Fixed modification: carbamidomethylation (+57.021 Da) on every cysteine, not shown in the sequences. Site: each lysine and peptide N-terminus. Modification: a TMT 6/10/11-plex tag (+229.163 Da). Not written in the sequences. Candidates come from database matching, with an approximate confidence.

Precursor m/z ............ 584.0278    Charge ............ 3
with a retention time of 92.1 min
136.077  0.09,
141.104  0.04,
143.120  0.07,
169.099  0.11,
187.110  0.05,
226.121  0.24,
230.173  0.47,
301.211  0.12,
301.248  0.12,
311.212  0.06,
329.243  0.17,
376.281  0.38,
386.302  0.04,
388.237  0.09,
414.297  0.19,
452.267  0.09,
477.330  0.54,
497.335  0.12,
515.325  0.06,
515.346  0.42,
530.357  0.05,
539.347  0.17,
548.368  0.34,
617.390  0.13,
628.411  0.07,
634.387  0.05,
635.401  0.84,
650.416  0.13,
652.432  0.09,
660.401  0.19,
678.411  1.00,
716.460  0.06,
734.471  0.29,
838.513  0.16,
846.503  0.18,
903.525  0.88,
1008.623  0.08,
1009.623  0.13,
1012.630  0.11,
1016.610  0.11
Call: AITYPAGIVSATK [99%]
Elemental formula: C75[13C]8H138N16[15N]2O22; Calculated monoisotopic mass: 1749.0442 Da; Precursor error: +9.9 ppm; Explained intensity: 82%; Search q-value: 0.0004; Species: Desulfitobacterium hafniense; Order not shown by the fragments: P5-A6
Interpreted peaks: 136.077 is Imm-Y; 141.104 is int PA-CO; 169.099 is int PA; 187.110 is int VS; 226.121 is int PAG; 230.173 is tag ion; 301.211 is b1; 376.281 is y1; 386.302 is a2; 414.297 is b2; 477.330 is y2; 497.335 is b3-H2O; 515.346 is b3; 530.357 is y3-H2O; 548.368 is y3; 617.390 is y4-H2O; 635.401 is y4; 650.416 is a4; 660.401 is b4-H2O; 678.411 is b4; 716.460 is y5-H2O; 734.471 is y5; 846.503 is b6; 903.525 is b7; 1016.610 is b8

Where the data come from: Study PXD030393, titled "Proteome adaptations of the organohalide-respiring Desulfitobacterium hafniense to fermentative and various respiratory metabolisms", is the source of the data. Sample: Desulfitobacterium hafniense DCB-2. Conditions of this sample: strain: DCB-2; material: cells; extract: OFF-Gel peptide fraction; fraction: 12. Peptides were produced with trypsin as the protease. Spectra were recorded on Orbitrap Fusion Lumos using HCD fragmentation.